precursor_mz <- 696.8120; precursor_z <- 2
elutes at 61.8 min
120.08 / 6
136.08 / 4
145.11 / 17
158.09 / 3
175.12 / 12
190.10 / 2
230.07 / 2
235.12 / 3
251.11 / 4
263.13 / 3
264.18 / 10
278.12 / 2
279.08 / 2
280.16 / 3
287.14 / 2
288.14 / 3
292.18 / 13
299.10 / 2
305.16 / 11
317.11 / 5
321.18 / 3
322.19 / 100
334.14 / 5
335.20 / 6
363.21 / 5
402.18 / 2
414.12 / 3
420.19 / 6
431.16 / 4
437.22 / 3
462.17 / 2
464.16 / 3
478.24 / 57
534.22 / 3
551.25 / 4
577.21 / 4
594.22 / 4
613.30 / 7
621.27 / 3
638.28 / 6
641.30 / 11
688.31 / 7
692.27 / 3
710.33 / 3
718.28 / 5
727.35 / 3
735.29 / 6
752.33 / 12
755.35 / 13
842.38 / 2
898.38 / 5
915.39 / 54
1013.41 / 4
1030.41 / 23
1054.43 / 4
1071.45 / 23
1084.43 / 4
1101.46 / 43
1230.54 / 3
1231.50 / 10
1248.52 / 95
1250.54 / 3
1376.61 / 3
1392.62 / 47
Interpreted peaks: y1 +R = 175.12; y2 +F = 322.19; y3 +D = 437.22; y5 +SN = 638.28; y6 +N = 752.33; y7 +Y = 915.39; y8 +D = 1030.41; y9 +A = 1101.46; b1 +(itraq4)-F = 292.18; b2 +A = 363.21; b3 +D = 478.24; b4 +Y = 641.30; b5 +N = 755.35; b6 +S = 842.38; b8 +ND = 1071.45; y1-NH3 = 158.09; y2-NH3 = 305.16; y3-NH3 = 420.19; y4-NH3 = 534.22; y6-NH3 = 735.29; y7-NH3 = 898.38; y8-NH3 = 1013.41; y9-NH3 = 1084.43; b8-NH3 = 1054.43; a1 = 264.18; a4 = 613.30; a5 = 727.35; prec-NH3++ = 688.31; prec = 1392.62; Imm-F = 120.08; Imm-Y = 136.08
Proposed peptide: (itraq4)-FADYNSNDFR
How sure: 99%
Precursor mass error: -9.6 ppm; Matched intensity: 70%; Backbone bonds with an ion: 9 of 9; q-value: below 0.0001; Protein: 2,3,4,5-tetrahydropyridine-2,6-dicarboxylate N-succinyltransferase (dapD, A0A2W1K3Z8); Precursor neutral mass: 1391.609 Da; Order not fixed by the main ion series: none

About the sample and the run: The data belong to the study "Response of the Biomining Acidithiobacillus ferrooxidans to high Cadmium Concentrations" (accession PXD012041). The sample originates from Acidithiobacillus ferrooxidans ATCC 53993. Conditions of this sample: strain: ATCC 53993; material: cells; itraq mix: control (114), adapted to 100 mM CdSO4 (115), 60 min shock in 75 mM CdSO4 (116). Proteins were proteolysed with trypsin. Measured on TripleTOF 5600.